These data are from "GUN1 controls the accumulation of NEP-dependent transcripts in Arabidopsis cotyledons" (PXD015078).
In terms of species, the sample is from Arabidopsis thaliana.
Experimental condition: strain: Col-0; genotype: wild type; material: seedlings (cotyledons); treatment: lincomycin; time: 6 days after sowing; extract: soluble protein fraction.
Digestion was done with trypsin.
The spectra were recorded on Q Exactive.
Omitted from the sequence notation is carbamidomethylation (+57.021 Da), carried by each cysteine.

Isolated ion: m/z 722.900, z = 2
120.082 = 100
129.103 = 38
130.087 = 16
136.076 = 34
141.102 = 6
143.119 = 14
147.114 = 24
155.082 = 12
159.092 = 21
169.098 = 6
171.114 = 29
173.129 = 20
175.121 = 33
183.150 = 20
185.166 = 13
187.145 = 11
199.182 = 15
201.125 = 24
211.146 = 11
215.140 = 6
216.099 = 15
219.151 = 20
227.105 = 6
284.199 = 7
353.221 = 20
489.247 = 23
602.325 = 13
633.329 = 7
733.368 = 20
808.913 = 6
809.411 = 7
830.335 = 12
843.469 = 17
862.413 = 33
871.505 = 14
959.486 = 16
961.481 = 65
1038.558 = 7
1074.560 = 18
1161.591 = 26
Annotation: 175.121 [y1]; 489.247 [y4]; 602.325 [y5]; 733.368 [y6]; 862.413 [y7]; 961.481 [y8]; 1074.560 [y9]; 1161.591 [y10]; 171.114 [b2]; 284.199 [b3]; 843.469 [b8]; 353.221 [b4-H2O]; 143.119 [a2]
Best candidate: VALSIVEMLGQER [near certain, 99%]
Mods: none
Elemental formula: C62H109N17O20S
Monoisotopic mass: 1443.7755 Da
Intensity explained: 39%
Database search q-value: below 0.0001
Residues the ladder does not order: V1-A2, G10-E12